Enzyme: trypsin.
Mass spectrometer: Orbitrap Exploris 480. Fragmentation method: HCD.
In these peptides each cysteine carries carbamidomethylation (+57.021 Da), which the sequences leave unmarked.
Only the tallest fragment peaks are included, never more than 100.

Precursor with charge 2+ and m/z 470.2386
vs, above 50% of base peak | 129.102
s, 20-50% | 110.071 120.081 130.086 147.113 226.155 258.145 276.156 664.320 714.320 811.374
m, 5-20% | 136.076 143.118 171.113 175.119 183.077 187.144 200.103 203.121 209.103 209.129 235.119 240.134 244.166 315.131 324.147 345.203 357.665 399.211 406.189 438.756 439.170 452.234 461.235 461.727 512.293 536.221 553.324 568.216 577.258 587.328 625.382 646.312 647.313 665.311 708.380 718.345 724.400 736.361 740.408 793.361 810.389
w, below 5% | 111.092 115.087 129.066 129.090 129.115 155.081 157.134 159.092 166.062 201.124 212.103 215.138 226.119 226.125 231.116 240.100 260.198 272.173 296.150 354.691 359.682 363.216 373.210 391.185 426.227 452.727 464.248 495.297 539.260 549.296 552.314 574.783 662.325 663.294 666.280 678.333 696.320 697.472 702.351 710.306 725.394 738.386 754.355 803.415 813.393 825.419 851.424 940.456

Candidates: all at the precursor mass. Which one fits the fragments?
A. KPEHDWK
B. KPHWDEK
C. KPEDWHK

Answer: B

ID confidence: 99%
Fragment assignments: 129.102 is y1-H2O; 811.374 is y6; 147.113 is y1; 258.145 is y2-H2O; 714.320 is y5; 110.071 is Imm-H; 276.156 is y2; 664.320 is b5; 226.155 is b2; 130.086 is y1-NH3; 461.727 is parent-NH3++; 577.258 is y4; 235.119 is internal-PH; 793.361 is b6; 439.170 is internal-HWD; 406.189 is y6++; 209.129 is b2-NH3; 461.235 is parent-H2O++; 357.665 is y5++; 324.147 is b5-NH3++; 345.203 is b3-H2O; 646.312 is b5-H2O; 568.216 is internal-HWDE; 159.092 is Imm-W; 696.320 is y5-H2O; 549.296 is b4; 391.185 is y3; 363.216 is b3